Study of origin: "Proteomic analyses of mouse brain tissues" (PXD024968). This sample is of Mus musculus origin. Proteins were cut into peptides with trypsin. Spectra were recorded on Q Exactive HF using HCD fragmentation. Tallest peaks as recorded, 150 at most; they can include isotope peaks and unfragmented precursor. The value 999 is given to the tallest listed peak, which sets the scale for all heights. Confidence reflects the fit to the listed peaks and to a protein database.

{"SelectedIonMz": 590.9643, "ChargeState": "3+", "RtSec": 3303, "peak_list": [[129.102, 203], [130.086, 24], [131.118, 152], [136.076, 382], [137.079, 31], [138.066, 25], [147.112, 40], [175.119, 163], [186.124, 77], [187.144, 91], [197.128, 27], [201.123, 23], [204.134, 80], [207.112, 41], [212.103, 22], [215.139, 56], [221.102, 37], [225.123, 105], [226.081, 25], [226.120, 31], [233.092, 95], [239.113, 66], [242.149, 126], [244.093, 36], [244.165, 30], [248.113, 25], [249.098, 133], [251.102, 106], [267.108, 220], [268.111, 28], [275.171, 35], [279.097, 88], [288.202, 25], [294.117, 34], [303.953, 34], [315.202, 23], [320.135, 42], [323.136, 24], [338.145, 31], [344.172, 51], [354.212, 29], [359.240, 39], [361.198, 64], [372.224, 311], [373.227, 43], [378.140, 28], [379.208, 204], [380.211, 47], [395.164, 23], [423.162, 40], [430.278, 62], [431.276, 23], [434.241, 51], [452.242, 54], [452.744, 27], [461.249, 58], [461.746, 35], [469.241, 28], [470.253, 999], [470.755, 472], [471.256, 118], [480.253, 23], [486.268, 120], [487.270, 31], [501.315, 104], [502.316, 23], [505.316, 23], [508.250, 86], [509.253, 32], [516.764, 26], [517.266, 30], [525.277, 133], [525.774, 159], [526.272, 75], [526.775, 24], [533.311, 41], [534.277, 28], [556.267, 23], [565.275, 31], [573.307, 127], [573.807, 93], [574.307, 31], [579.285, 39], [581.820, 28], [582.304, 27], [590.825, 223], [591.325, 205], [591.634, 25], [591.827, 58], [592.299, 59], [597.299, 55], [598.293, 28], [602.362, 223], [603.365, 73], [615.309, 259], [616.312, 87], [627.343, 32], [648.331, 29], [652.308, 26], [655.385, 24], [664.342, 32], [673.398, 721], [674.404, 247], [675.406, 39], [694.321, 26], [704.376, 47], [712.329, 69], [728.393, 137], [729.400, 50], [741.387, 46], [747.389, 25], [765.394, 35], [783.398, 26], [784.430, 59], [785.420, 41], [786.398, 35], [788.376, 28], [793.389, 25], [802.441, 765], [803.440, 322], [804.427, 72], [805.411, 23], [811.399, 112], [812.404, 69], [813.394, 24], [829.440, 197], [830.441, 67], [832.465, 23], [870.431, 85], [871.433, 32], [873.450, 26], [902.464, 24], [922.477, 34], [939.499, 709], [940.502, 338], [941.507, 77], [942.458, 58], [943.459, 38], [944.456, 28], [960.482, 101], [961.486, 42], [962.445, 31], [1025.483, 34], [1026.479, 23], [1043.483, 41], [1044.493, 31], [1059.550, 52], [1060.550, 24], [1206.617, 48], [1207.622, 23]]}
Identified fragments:
147.112	y1
204.134	y2
275.171	y3
372.224	y4
486.268	y5
615.309	y6
728.393	y7
829.440	y8
960.482	y9
1059.550	y10
1206.617	y11
279.097	b2
712.329	b6
811.399	b7
1043.483	b9
129.102	y1-H2O
130.086	y1-NH3
186.124	y2-H2O
354.212	y4-H2O
469.241	y5-NH3
597.299	y6-H2O
694.321	b6-H2O
793.389	b7-H2O
1025.483	b9-H2O
251.102	a2
783.398	a7
226.120	int. PAG
434.241	int. TGKF
136.076	immonium Y
137.079	immonium Y M+1
373.227	y4 M+1
487.270	y5 M+1
616.312	y6 M+1
729.400	y7 M+1
812.404	b7 M+1
830.441	y8 M+1
961.486	y9 M+1
1026.479	b9-H2O M+1
1044.493	b9 M+1
1060.550	y10 M+1
1207.622	y11 M+1
Top candidate: YDTGKFVMTIENPAGK (99%)
Precursor mass error: +3.0 ppm; Explained intensity: 24%; Bonds covered: 12 of 15; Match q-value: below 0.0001; Protein's organism: Mus musculus; Residues whose order the peaks leave open: Y1-D2, T3-K5
Looks chimeric with: VRELENEVENEQKR (3+), giving y1 175.119, y3 431.276, b5 627.343, b6 741.387, b7 870.431, y7 902.464